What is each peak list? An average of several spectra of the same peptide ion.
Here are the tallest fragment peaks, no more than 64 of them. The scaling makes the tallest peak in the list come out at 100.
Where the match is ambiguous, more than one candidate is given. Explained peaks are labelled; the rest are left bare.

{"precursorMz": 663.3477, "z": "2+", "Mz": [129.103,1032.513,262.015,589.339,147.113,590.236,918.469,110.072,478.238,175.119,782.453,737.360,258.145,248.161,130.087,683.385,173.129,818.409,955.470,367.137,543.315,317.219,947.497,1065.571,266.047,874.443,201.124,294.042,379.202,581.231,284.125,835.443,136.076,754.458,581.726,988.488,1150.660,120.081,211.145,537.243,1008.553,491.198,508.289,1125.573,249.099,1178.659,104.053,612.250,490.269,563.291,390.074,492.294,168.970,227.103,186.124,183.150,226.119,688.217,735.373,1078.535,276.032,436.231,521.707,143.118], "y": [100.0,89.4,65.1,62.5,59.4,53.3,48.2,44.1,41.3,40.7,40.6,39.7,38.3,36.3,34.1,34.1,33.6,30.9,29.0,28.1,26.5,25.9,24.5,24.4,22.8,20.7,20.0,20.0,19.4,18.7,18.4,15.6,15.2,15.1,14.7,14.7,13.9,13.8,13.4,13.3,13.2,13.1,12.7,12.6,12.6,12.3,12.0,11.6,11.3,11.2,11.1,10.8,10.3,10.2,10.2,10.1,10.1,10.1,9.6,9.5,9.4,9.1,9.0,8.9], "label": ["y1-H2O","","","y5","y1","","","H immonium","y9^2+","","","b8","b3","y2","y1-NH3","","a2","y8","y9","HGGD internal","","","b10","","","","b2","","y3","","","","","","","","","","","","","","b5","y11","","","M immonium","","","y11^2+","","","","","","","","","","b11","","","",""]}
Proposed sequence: TVGIHGGDPLMTK [firm, 99%]
Elemental formula: C57H96N16O18S; Bond coverage: 8 of 12; Residues whose order the peaks leave open: T1-V2, G6-D8, P9-L10

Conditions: Sample: Escherichia coli. Fragmentation = HCD.